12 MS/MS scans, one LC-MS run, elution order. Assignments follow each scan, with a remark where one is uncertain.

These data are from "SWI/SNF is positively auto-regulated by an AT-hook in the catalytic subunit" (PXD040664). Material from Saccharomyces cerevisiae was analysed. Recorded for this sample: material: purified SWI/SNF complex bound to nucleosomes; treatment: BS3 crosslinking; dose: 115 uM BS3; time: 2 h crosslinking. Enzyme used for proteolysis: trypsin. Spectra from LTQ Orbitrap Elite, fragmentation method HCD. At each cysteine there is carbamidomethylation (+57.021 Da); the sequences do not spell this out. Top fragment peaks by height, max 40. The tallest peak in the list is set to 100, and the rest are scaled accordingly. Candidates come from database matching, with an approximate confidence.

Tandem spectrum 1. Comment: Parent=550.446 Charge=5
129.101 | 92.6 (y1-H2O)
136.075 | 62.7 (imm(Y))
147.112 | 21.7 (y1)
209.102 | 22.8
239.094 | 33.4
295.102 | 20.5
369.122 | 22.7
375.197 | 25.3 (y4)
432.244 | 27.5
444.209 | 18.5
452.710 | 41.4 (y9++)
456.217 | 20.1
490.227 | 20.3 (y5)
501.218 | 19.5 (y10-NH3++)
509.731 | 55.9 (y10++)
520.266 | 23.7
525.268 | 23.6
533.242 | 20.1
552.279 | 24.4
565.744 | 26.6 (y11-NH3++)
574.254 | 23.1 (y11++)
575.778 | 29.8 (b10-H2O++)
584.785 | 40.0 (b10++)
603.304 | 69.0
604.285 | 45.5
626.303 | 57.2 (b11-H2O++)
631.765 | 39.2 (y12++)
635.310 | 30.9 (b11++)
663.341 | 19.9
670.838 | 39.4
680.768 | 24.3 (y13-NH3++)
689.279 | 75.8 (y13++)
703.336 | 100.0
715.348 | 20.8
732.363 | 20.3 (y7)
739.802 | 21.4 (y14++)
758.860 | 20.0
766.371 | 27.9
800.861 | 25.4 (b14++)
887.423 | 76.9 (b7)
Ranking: {"KYDEITHPPSTTDDENGDKNDNGGK with an M+1 precursor": 0.99}
Molecular formula: C112H171N33O48

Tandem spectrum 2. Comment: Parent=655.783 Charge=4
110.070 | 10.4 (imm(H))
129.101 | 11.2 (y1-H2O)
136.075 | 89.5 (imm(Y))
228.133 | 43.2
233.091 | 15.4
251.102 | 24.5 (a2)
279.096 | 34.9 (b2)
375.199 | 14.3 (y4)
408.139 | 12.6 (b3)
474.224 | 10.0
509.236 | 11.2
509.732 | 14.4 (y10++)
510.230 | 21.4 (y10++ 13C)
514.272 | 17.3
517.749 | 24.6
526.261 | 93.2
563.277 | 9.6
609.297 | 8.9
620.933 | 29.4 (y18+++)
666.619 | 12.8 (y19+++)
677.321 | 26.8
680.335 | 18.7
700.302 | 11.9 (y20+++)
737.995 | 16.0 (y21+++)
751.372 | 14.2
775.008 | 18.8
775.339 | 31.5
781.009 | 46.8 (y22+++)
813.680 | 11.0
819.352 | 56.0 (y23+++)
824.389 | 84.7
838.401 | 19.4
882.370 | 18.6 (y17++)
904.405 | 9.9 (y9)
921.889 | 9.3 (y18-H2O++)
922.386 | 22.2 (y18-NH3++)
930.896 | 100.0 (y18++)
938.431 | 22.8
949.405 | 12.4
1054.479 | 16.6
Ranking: {"YDEITHPPSTTDDENGDKNDNGGK with an M+1 precursor": 0.90}
Molecular formula: C106H159N31O47

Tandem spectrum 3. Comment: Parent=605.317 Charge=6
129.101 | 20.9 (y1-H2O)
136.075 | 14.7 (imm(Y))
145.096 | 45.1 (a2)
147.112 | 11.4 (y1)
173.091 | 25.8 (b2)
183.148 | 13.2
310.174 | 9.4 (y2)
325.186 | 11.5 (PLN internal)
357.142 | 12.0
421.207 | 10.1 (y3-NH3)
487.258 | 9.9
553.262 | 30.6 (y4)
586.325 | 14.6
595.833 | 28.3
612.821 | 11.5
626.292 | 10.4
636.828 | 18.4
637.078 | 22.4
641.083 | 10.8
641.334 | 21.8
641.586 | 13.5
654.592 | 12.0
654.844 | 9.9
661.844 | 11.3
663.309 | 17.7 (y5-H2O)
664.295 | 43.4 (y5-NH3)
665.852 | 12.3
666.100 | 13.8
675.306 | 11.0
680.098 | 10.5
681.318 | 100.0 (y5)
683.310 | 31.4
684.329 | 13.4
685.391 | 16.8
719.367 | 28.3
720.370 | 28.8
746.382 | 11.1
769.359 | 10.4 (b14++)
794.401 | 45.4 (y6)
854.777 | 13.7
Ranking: {"TAPNSNKTHTEQNNPPKPQKPVPLNVLQDQYK with an M+1 precursor": 0.25, "TAPNSNKTHTEQNNPPKPQKPVPLN[Deamidated]VLQDQYK": 0.10, "TAPNSNKTHTEQN[Deamidated]NPPKPQKPVPLNVLQDQYK": 0.05, "TAPNSNKTHTEQNN[Deamidated]PPKPQKPVPLNVLQDQYK": 0.05}
The 1 Da shift has two readings: isotope or deamidation.

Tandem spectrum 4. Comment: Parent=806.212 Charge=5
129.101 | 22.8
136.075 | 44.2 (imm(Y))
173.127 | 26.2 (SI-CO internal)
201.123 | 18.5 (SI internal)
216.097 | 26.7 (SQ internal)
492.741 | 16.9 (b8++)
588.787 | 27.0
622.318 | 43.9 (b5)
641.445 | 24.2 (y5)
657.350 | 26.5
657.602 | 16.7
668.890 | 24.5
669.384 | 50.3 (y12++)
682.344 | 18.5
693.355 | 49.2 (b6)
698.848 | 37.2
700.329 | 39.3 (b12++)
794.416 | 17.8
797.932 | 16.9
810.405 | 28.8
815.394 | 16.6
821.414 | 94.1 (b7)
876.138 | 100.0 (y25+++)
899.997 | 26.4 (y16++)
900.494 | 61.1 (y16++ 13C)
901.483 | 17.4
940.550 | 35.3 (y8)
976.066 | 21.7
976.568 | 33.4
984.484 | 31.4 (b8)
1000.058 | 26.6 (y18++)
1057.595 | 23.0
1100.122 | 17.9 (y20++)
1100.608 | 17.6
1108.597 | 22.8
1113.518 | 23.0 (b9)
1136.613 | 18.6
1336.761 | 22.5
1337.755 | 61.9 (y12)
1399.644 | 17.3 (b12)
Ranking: {"HEELLAQYESQAPDGSASISLPNHIPSVNPSN[Deamidated]KPIKR with an M+2 precursor": 0.90}
Molecular formula: C175H278N50O59

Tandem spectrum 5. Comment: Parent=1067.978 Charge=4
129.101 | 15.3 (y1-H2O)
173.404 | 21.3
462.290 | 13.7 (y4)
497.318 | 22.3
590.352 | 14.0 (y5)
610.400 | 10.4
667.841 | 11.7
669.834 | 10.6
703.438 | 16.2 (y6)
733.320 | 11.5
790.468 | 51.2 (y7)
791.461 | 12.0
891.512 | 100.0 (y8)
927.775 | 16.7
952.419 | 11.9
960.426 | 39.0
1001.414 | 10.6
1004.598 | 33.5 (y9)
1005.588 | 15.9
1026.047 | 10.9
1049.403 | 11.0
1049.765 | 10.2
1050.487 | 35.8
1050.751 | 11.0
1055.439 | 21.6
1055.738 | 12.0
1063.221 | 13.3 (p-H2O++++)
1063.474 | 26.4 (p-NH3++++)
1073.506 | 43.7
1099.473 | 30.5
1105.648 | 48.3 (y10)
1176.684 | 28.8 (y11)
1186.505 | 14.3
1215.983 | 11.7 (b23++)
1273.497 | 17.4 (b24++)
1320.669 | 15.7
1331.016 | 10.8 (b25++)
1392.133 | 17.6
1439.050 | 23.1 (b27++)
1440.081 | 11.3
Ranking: {"SSGDNSGSDGKNDDDVNRNGFYEDDSESQATLTSLQTTLK with an M+1 precursor": 0.90}
Molecular formula: C171H267N51O77

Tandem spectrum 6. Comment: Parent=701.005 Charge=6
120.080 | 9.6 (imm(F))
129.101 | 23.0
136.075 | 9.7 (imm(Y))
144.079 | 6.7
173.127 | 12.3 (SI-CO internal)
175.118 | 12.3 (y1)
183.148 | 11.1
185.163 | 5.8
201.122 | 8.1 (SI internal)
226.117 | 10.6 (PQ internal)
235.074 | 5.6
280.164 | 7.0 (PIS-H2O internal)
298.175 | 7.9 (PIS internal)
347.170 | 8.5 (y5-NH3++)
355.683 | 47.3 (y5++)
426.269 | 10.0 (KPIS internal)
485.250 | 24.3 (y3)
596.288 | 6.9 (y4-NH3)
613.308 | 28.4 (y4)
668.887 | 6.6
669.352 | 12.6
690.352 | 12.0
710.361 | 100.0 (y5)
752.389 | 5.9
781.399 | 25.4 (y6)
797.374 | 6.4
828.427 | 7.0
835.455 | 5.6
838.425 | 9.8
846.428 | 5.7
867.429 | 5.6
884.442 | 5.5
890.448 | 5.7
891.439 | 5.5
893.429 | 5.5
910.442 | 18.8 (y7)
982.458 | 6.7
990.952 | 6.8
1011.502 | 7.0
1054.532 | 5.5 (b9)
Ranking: {"NPFNKPNIETGENHN[Deamidated]GQSISNENDVKPISIEAPQFYR with an M+2 precursor": 0.30, "NPFNKPNIETGEN[Deamidated]HNGQSISNENDVKPISIEAPQFYR with an M+2 precursor": 0.10, "NPFNKPNIETGENHNGQSISNEN[Deamidated]DVKPISIEAPQFYR with an M+2 precursor": 0.05, "NPFNKPNIETGENHNGQSISN[Deamidated]ENDVKPISIEAPQFYR with an M+2 precursor": 0.05}

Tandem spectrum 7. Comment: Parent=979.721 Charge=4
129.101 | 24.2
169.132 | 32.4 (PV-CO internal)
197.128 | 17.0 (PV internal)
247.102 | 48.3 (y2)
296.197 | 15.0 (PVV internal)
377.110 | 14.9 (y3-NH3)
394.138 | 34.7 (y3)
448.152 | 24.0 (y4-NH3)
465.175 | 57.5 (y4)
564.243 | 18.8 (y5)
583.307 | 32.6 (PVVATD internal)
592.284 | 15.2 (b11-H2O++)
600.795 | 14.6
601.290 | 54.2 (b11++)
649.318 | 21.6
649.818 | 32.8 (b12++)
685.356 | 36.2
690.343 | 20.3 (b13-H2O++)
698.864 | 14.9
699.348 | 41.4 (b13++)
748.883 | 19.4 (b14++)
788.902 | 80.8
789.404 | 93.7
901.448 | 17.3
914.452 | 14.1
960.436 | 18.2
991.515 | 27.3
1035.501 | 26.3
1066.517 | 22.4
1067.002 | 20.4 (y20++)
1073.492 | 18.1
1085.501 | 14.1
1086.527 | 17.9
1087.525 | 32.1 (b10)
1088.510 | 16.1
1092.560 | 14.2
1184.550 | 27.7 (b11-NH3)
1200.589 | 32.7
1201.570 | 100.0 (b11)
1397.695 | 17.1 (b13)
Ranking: {"LDTEVKNTN[Deamidated]ANPVVATDPVAAKPDNLAN[Deamidated]FSNEVAM[Oxidation]NN": 0.15, "LDTEVKNTN[Deamidated]ANPVVATDPVAAKPDN[Deamidated]LANFSNEVAM[Oxidation]NN": 0.15, "LDTEVKNTN[Deamidated]ANPVVATDPVAAKPDNLANFSN[Deamidated]EVAM[Oxidation]NN": 0.10, "LDTEVKN[Deamidated]TNANPVVATDPVAAKPDNLAN[Deamidated]FSNEVAM[Oxidation]NN": 0.10}
The doubt is over which residue is modified.

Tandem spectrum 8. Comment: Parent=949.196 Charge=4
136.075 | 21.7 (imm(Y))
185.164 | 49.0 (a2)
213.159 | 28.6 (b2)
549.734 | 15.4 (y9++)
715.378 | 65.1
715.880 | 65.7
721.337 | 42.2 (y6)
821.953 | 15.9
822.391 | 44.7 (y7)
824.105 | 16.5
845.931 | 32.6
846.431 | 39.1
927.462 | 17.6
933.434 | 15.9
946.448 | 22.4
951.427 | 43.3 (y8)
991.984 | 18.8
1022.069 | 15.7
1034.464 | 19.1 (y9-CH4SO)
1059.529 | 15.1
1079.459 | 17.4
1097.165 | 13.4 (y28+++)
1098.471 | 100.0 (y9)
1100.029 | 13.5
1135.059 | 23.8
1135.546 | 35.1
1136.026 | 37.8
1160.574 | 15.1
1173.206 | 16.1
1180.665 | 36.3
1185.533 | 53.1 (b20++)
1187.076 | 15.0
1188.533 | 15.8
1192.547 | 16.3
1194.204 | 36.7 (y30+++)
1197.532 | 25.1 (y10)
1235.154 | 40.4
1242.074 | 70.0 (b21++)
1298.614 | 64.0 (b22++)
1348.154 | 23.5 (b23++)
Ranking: {"VLYQSNATHDEDEFIVQHDQILVM[Oxidation]ETSEEQTK with an M+1 precursor": 0.90}
Molecular formula: C162H250N42O61S

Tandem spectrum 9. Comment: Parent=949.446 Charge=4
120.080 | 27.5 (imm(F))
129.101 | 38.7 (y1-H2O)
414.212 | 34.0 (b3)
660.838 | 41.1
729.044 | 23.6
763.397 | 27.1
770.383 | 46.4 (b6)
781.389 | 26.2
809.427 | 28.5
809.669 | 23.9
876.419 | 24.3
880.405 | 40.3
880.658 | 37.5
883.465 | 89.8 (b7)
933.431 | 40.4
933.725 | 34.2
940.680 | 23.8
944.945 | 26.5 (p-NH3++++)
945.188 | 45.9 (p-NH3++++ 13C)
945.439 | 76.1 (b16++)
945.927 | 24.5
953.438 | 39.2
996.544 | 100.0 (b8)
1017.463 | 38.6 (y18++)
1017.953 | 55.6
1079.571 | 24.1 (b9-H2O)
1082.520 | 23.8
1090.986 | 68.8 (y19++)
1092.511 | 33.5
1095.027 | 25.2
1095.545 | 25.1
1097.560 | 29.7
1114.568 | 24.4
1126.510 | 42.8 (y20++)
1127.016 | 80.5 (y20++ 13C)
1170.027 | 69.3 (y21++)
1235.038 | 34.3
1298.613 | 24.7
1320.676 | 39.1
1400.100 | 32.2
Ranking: {"YIHLNELLTNDESAFENLM[Oxidation]GNRNNHNSNTSTSK with an M+1 precursor": 0.65, "YIHLNELLTN[Deamidated]DESAFENLM[Oxidation]GNRNNHNSNTSTSK": 0.15}
The 1 Da shift has two readings: isotope or deamidation.

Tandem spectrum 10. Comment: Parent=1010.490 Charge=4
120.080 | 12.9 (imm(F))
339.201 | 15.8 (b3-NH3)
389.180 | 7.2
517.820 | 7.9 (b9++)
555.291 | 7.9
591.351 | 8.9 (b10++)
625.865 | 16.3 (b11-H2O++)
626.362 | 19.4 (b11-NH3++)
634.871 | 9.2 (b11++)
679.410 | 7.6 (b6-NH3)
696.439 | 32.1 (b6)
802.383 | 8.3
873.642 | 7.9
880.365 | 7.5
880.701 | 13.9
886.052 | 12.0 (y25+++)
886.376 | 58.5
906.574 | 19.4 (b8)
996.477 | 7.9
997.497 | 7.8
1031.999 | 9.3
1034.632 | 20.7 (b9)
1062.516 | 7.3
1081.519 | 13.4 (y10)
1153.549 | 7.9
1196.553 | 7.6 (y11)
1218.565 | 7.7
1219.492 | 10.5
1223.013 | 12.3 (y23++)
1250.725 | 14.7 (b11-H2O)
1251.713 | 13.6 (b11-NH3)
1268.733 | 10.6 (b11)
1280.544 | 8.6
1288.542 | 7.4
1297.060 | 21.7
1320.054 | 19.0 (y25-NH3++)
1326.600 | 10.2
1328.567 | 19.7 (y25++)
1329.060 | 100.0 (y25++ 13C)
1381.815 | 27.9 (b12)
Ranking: {"KLNLNLPLQFSLPNGDNSTTTNTDQNN[Deamidated]ATM[Oxidation]GEETAKK with an M+2 precursor": 0.55, "KLNLNLPLQFSLPN[Deamidated]GDNSTTTNTDQNNATM[Oxidation]GEETAKK with an M+2 precursor": 0.10, "KLNLNLPLQFSLPNGDN[Deamidated]STTTNTDQNNATM[Oxidation]GEETAKK with an M+2 precursor": 0.05, "KLNLNLPLQFSLPNGDNSTTTN[Deamidated]TDQNNATM[Oxidation]GEETAKK with an M+2 precursor": 0.05}

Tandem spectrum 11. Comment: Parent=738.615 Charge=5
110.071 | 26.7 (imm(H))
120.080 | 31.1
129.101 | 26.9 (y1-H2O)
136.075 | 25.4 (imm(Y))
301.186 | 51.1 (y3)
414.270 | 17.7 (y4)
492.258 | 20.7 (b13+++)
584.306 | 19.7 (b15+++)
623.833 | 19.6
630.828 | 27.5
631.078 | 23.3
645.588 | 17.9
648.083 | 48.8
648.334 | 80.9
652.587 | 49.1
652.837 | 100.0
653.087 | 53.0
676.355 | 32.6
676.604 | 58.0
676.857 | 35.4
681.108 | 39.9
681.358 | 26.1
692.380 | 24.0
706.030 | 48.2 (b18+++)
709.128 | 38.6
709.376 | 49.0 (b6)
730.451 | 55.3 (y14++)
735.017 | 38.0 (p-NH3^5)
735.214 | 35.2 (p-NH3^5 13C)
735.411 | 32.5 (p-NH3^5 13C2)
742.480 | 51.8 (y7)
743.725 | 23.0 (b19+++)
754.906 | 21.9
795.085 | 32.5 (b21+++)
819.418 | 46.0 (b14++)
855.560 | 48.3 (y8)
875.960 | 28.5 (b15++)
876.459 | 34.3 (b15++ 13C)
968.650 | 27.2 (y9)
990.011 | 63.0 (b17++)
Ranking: {"SRPDRPKPVSPPCYIIDHIPGHSLLLSIKLPGK with an M+1 precursor": 0.90}
Molecular formula: C168H275N47O44S

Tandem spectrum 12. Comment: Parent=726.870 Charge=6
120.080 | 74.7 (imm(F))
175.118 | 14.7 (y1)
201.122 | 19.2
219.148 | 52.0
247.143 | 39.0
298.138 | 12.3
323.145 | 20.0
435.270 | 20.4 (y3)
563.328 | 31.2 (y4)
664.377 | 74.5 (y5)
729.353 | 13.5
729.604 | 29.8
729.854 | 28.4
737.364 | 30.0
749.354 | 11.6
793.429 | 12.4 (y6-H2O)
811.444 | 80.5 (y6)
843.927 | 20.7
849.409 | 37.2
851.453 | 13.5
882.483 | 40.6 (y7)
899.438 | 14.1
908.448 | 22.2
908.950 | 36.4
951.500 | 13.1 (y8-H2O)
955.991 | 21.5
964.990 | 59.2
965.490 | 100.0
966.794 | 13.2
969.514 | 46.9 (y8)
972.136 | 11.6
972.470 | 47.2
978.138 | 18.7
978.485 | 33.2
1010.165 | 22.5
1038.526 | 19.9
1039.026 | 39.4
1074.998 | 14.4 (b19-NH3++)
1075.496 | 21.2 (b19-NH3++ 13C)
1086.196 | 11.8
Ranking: {"QDGSYTYHSTNKDNKAELIKPIQN[Deamidated]GEIIDISAFTQFLR": 0.35, "QDGSYTYHSTNKDNKAELIKPIQNGEIIDISAFTQFLR with an M+1 precursor": 0.10, "QDGSYTYHSTN[Deamidated]KDNKAELIKPIQNGEIIDISAFTQFLR": 0.05, "QDGSYTYHSTNKDN[Deamidated]KAELIKPIQNGEIIDISAFTQFLR": 0.05}
The 1 Da shift has two readings: isotope or deamidation.